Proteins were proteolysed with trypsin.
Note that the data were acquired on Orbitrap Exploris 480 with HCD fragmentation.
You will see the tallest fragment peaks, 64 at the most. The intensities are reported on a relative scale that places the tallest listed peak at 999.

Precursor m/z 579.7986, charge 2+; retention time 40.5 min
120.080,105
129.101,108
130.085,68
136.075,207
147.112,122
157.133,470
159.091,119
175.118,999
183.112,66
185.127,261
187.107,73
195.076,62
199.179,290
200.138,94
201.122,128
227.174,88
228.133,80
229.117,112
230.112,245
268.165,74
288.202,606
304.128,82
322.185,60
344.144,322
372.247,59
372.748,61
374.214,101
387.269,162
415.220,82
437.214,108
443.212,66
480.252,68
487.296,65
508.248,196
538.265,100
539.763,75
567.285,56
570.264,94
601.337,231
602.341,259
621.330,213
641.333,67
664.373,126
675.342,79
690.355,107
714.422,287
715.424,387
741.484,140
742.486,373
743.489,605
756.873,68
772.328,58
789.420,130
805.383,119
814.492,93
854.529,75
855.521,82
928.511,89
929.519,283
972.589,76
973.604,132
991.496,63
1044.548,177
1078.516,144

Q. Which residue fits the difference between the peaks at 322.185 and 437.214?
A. The step is 115.029; aspartate (D) has residue mass 115.027 and matches it.

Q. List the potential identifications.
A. ALHDALC[+47.9847]VIR
ID confidence: 90%
Also possible: none found

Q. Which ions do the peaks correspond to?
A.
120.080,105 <unassigned>
129.101,108 <unassigned>
130.085,68 <unassigned>
136.075,207 <unassigned>
147.112,122 <unassigned>
157.133,470 <a2>
159.091,119 <unassigned>
175.118,999 <y1>
183.112,66 <unassigned>
185.127,261 <b2>
187.107,73 <unassigned>
195.076,62 <unassigned>
199.179,290 <unassigned>
200.138,94 <unassigned>
201.122,128 <unassigned>
227.174,88 <unassigned>
228.133,80 <unassigned>
229.117,112 <unassigned>
230.112,245 <unassigned>
268.165,74 <unassigned>
288.202,606 <y2>
304.128,82 <unassigned>
322.185,60 <b3>
344.144,322 <unassigned>
372.247,59 <unassigned>
372.748,61 <unassigned>
374.214,101 <unassigned>
387.269,162 <y3>
415.220,82 <unassigned>
437.214,108 <b4>
443.212,66 <unassigned>
480.252,68 <a5>
487.296,65 <unassigned>
508.248,196 <b5>
538.265,100 <y4>
539.763,75 <unassigned>
567.285,56 <unassigned>
570.264,94 <unassigned>
601.337,231 <unassigned>
602.341,259 <unassigned>
621.330,213 <b6>
641.333,67 <unassigned>
664.373,126 <unassigned>
675.342,79 <unassigned>
690.355,107 <unassigned>
714.422,287 <unassigned>
715.424,387 <unassigned>
741.484,140 <unassigned>
742.486,373 <unassigned>
743.489,605 <unassigned>
756.873,68 <unassigned>
772.328,58 <b7>
789.420,130 <unassigned>
805.383,119 <unassigned>
814.492,93 <unassigned>
854.529,75 <unassigned>
855.521,82 <unassigned>
928.511,89 <unassigned>
929.519,283 <unassigned>
972.589,76 <unassigned>
973.604,132 <unassigned>
991.496,63 <unassigned>
1044.548,177 <unassigned>
1078.516,144 <unassigned>

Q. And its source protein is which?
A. T-complex protein 1 subunit epsilon (cct-5, P47209), residues 400 to 409.